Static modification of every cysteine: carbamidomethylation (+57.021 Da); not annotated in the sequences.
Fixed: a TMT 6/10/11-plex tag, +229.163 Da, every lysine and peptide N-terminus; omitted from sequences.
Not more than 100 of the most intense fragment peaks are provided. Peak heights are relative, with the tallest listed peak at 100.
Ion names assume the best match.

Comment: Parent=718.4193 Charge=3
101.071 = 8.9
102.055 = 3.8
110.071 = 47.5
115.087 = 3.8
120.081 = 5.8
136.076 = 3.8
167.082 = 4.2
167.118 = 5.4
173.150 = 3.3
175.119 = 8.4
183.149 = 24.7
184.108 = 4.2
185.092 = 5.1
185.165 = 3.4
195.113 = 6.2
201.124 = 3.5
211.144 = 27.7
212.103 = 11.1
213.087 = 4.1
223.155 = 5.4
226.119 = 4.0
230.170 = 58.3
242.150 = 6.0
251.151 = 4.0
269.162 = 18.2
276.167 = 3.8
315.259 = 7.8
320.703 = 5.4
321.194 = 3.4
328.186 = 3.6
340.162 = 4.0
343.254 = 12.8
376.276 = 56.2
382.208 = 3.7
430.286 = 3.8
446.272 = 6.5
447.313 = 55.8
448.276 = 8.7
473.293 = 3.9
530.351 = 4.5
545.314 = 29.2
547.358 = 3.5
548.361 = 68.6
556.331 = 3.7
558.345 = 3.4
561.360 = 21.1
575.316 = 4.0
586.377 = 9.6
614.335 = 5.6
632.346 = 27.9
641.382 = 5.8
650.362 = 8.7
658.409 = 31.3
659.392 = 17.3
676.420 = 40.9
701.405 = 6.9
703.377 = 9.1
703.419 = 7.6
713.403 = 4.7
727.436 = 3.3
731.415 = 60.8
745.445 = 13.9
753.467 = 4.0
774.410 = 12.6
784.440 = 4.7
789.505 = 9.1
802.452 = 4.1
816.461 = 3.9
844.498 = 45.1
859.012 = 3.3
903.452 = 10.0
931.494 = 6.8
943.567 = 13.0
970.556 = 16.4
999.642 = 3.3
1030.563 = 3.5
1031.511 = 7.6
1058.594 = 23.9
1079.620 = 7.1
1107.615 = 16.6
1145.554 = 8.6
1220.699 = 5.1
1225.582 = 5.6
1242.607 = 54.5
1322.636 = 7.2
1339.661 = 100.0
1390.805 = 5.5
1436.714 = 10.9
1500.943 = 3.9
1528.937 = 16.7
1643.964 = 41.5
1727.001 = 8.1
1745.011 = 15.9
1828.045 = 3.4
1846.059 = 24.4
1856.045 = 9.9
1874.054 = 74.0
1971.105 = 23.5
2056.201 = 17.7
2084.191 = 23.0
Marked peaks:
m/z 269.162: y2 +HI
m/z 650.362: y6
m/z 448.276: b2 +FA
m/z 561.360: b3 +L
m/z 658.409: b4 +P
m/z 745.445: b5 +S
m/z 970.556: b7 +PQ
m/z 1107.615: b8 +H
m/z 1220.699: b9 +I
m/z 1390.805: b11 +LG
m/z 251.151: y2-H2O
m/z 727.436: b5-H2O
m/z 1079.620: a8
m/z 101.071: imm Q
m/z 110.071: imm H
m/z 120.081: imm F
m/z 230.170: cleaved tag
Sequence: FALPSPQHILGLPVGQHI, fairly high, 90%
PTMs: only the fixed ones | Molecular formula: C99[13C]4H162N25[15N]O24 | Calculated mass: 2152.2360 Da | Cleavages seen: 10 of 17 | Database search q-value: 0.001 | Source protein: NADH-cytochrome b5 reductase 3 (CYB5R3, P00387) | Protein's organism: Homo sapiens | Peptide ends: one end was not made by the enzyme

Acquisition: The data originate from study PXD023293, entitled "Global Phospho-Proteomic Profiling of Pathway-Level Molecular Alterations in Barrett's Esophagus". Sample from Homo sapiens. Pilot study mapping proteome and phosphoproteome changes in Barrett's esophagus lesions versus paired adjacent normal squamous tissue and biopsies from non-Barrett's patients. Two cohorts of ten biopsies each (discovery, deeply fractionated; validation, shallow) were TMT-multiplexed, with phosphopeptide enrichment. The sample: material: esophageal biopsy; multiplexed: Barrett's esophagus, paired adjacent normal and non-Barrett's control biopsies. The proteins were cleaved with trypsin. Instrument used: Q Exactive HF-X. Fragment m/z values are singly charged equivalents where a charge could be assigned, and as recorded otherwise.